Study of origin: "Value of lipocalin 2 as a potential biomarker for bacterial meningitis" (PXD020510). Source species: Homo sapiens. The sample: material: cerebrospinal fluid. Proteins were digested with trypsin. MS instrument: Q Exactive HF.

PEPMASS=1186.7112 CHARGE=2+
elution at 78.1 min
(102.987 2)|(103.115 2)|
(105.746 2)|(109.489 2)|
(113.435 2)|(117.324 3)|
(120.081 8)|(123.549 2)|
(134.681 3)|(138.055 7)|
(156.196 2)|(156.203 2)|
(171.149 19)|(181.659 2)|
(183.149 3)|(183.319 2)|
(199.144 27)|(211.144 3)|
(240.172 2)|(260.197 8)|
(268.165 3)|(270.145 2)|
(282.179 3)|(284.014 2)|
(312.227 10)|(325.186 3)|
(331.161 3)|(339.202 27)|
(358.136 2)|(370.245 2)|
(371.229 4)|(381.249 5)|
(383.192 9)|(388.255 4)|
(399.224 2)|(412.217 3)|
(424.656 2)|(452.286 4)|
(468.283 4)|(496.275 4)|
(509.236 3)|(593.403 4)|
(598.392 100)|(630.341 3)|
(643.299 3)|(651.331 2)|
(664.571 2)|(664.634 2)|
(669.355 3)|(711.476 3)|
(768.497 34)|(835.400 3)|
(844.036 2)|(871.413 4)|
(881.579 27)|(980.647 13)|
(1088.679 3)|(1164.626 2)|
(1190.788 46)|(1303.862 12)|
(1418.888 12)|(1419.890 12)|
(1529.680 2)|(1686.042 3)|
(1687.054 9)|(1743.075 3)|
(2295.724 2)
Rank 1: VVLSSGSGPGLDLPLVLGLPLQLK
How sure: near certain
Elemental formula: C110H190N26O31; Source protein: Sex hormone-binding globulin (SHBG, P04278); Residues: 286-309
Peak annotations: a2+ (171.149), internal-LP-CO (183.149), b2+ (199.144), internal-LP (211.144), y2+ (260.197), internal-PGL (268.165), b3+ (312.227), internal-GPGL (325.186), internal-PLQ (339.202), y3-H2O+ (370.245), y3-NH3+ (371.229), b4-H2O+ (381.249), internal-PGLD (383.192), y3+ (388.255), internal-GLDL (399.224), internal-LPLQ (452.286), b5-H2O+ (468.283), internal-PGLDL (496.275), internal-PLVLGL (593.403), y5+ (598.392), b7+ (630.341), b8-H2O+ (669.355), y6+ (711.476), y7+ (768.497), y8+ (881.579), y9+ (980.647), b13-H2O+ (1164.626), y11+ (1190.788), y12+ (1303.862), y13+ (1418.888), y13+ M+1 (1419.890), y16+ (1686.042), y17+ (1743.075)